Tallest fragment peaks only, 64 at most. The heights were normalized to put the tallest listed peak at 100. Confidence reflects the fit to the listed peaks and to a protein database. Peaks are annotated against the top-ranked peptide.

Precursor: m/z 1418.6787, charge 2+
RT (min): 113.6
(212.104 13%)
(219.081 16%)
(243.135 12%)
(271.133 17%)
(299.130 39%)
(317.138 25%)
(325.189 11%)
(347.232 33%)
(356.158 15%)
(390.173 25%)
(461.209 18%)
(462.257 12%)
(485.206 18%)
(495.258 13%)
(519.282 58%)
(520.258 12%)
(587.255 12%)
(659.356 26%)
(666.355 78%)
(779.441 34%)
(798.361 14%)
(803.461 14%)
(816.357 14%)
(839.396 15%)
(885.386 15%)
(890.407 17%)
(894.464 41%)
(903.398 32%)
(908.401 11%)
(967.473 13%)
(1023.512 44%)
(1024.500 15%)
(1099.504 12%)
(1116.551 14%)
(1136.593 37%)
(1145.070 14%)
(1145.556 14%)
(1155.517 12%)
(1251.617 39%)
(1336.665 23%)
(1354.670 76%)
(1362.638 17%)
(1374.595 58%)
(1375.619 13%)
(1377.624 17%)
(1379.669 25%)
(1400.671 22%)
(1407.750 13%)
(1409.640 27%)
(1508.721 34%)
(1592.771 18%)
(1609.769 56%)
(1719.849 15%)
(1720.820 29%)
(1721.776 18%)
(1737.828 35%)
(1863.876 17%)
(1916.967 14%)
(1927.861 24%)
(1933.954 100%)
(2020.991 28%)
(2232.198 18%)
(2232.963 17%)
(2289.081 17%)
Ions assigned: 347.232 -> y3+ +SLK, 462.257 -> y4+ +D, 519.282 -> y5+ +G, 666.355 -> y6+ +F, 779.441 -> y7+ +I, 894.464 -> y8+ +D, 1023.512 -> y9+ +E, 1136.593 -> y10+ +I, 1251.617 -> y11+ +D, 1379.669 -> y12+ +Q, 1508.721 -> y13+ +E, 1609.769 -> y14+ +T, 1737.828 -> y15+ +Q, 1933.954 -> y17+ +PV, 967.473 -> y17++, 2020.991 -> y18+ +S, 1116.551 -> y20++ +PN, 2289.081 -> y21+ +G, 1145.070 -> y21++, 243.135 -> b2+ +IE, 390.173 -> b3+ +M(ox), 461.209 -> b4+ +A, 816.357 -> b8+, 903.398 -> b9+ +S, 1099.504 -> b11+ +PV, 1362.638 -> y12-NH3+, 1592.771 -> y14-NH3+, 1719.849 -> y15-H2O+, 1720.820 -> y15-NH3+, 587.255 -> b6-H2O+, 798.361 -> b8-H2O+, 839.396 -> b9-CH4SO+, 885.386 -> b9-H2O+, 1409.640 -> precursor-H2O++, 212.104 -> PN internal, 219.081 -> M(ox)A internal, 325.189 -> PVQ internal, 356.158 -> SGPN internal, 495.258 -> PNSPV internal
Matches:
- IEM(ox)ASGPNSPVQTEQDIEDIFGDSLK [very strong, 99%]
Modifications: oxidation on M3
Elemental formula: C120H190N30O47S
Monoisotopic mass: 2835.3120 Da
Error: +10.9 ppm
Bond coverage: 20 of 25
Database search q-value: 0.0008
Protein's organism: Bombyx mori
Observed mass: 2835.343 Da
Cleavage: one end was not made by the enzyme
Order taken from the database: I1-E2, P7-N8, P10-V11, S24-K26

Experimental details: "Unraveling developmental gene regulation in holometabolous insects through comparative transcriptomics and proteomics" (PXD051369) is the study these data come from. Sample source (organism): Bombyx mori. The sample: material: whole animal; time: egg, freshly laid (white); stage: egg. Proteins were cut into peptides with trypsin. For these measurements the instrument was Orbitrap Exploris 480 and fragmentation was done by HCD.